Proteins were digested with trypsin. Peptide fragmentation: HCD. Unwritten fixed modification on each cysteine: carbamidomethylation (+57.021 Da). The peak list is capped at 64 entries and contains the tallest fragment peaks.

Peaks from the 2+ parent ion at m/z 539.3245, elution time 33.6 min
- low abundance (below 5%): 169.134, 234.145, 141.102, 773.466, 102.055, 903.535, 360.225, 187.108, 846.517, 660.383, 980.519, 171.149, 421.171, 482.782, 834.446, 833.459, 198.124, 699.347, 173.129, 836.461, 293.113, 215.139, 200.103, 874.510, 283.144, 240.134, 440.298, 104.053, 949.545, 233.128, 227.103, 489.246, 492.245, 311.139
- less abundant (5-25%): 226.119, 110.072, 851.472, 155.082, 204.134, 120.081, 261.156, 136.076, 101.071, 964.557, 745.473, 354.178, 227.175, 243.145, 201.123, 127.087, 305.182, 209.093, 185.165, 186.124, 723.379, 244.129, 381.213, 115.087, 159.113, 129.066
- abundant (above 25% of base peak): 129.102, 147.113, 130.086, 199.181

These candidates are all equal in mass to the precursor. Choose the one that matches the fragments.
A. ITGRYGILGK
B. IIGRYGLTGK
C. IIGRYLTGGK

The answer is IIGRYGLTGK, option B. Matched ions (b and y): 7 for A, 11 for B and 9 for C.

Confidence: 99%
Labelled peaks:
129.102	y1-H2O
147.113	y1
130.086	y1-NH3
199.181	a2
851.472	y8
204.134	y2
136.076	immonium Y
964.557	y9
745.473	a7
227.175	b2
305.182	y3
186.124	y2-H2O
773.466	b7
187.108	y2-NH3
846.517	a8
660.383	b6
482.782	y9^2
834.446	y8-NH3
833.459	y8-H2O
874.510	b8
440.298	b4